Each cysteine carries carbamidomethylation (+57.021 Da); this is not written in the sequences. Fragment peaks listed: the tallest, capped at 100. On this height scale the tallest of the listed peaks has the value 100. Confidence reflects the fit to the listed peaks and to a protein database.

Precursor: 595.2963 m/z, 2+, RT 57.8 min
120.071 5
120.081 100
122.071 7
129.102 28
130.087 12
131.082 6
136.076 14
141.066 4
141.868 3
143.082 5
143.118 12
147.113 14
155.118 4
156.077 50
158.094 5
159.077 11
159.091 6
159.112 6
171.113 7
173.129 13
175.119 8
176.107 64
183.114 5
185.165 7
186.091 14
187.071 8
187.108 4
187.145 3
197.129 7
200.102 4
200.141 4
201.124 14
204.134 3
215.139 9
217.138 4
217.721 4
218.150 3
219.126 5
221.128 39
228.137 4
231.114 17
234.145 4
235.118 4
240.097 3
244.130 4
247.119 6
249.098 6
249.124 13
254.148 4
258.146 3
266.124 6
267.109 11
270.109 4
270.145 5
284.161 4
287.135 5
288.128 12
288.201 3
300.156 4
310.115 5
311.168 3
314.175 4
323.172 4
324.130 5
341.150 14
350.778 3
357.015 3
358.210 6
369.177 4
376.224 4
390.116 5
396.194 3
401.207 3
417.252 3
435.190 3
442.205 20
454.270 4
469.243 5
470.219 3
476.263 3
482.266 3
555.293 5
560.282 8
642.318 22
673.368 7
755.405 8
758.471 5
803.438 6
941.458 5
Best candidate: FTGEISLTGQH
Match confidence: secure, 99%
Elemental formula: C52H80N14O18; Mass error: +0.5 ppm; Matched intensity: 40%; Cleavages seen: 7 of 10; From protein: Elongation factor Ts (tsf, B4F2D2); Organism: Proteus mirabilis; Measured neutral mass: 1188.578 Da; Peptide ends: one end was not made by the enzyme; Order not fixed by the main ion series: F1-T2, G3-E4, G9-Q10
Assigned peaks: 120.08 = Imm-F, 156.08 = y1, 221.13 = a2, 231.11 = b2-18, 249.12 = b2, 266.12 = y2-18, 267.11 = y2-17, 287.14 = internal-TGQ, 300.16 = internal-GEI, 324.13 = y3-17, 341.15 = y3, 435.19 = b4, 442.21 = y4, 555.29 = y5, 642.32 = y6, 755.41 = y7, 941.46 = y9

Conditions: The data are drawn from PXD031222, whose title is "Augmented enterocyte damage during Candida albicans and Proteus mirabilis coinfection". Organisms in this study: Candida albicans and Proteus mirabilis HI4320. Conditions of this sample: strain: HI4320; medium: KBM cell culture medium; treatment: none (unconditioned medium); time: 5 h. enzyme=trypsin. Spectrometer: Q Exactive HF.